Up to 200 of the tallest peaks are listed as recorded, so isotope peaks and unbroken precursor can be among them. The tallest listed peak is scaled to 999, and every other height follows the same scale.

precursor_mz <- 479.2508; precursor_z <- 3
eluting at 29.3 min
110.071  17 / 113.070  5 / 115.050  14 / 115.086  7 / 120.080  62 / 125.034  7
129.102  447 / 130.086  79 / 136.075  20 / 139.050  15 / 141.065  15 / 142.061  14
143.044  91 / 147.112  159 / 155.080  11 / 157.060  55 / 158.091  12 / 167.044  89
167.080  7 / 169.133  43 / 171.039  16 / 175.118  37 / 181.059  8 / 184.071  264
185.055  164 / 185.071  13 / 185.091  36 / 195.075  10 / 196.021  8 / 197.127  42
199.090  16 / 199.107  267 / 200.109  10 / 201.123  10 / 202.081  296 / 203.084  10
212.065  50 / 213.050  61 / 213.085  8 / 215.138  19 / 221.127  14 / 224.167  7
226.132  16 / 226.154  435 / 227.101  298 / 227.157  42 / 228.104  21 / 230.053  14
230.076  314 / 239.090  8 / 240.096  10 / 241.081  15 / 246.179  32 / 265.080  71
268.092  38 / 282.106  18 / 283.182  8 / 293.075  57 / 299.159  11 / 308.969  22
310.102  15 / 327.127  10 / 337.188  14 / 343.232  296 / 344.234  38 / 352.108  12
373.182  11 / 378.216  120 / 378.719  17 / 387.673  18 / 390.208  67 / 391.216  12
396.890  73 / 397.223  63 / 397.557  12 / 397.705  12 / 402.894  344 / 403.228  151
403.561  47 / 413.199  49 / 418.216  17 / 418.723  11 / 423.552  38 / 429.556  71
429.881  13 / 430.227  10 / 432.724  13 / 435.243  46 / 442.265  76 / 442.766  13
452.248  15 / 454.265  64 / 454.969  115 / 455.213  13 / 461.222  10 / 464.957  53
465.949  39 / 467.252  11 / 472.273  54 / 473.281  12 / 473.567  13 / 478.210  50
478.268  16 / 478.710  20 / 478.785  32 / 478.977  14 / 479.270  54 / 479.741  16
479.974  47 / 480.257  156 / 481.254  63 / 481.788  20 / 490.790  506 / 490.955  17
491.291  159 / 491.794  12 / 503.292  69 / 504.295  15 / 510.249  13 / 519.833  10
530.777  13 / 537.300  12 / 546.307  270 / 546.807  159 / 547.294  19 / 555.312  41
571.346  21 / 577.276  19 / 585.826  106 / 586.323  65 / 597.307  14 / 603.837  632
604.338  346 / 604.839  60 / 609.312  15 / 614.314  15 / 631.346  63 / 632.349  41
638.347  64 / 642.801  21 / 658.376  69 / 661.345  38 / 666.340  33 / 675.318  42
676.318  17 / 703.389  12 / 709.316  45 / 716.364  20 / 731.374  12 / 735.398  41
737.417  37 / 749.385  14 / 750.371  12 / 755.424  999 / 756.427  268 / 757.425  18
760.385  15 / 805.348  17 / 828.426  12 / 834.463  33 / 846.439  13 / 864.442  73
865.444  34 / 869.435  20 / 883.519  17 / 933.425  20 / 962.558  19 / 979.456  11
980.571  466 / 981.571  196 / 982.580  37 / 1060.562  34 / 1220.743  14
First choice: NDPEPKPSVEPVK, almost certain
Monoisotopic mass: 1434.7355 Da | Matched intensity: 70% | Bond coverage: 12 of 12 | Protein match: Protein c-Fos (FOS, P01100) | Taxon: Homo sapiens
Interpreted peaks: y1 at 147.11 | y2 at 246.18 | y3 at 343.23 | y4 at 472.27 | y5 at 571.35 | y6 at 658.38 | y7 at 755.42 | y7 2+ at 378.22 | y8 at 883.52 | y8 2+ at 442.27 | y9 at 980.57 | y9 2+ at 490.79 | y10 2+ at 555.31 | y11 2+ at 603.84 | y11 3+ at 402.89 | y12 2+ at 661.35 | b2 at 230.08 | b3 at 327.13 | y1-H2O at 129.10 | y1-NH3 at 130.09 | y4-H2O at 454.27 | y7-H2O at 737.42 | y9-H2O at 962.56 | y9-H2O 2+ at 481.79 | y10-H2O 2+ at 546.31 | b2-H2O at 212.07 | b2-NH3 at 213.05 | b3-NH3 at 310.10 | a2 at 202.08 | PS-H2O internal at 167.08 | PV-CO internal at 169.13 | PS internal at 185.09 | PV internal at 197.13 | PE-CO internal at 199.11 | DP internal at 213.09 | PK internal at 226.15 | PE internal at 227.10 | PSVE internal at 413.20 | PEPK internal at 452.25 | PKPSVE internal at 638.35 | PE-CO internal iso1 at 200.11 | a2 iso1 at 203.08 | PK internal iso1 at 227.16 | PE internal iso1 at 228.10 | y3 iso1 at 344.23 | y7 2+ iso1 at 378.72 | y11 3+ iso1 at 403.23 | y11 3+ iso2 at 403.56 | y8 2+ iso1 at 442.77 | y4 iso1 at 473.28 | y9 2+ iso1 at 491.29 | y9 2+ iso2 at 491.79 | y10-H2O 2+ iso1 at 546.81 | y11 2+ iso1 at 604.34 | y11 2+ iso2 at 604.84 | y7 iso1 at 756.43 | y7 iso2 at 757.43 | y9 iso1 at 981.57 | y9 iso2 at 982.58

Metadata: Derived from Homo sapiens. Frag. method: HCD.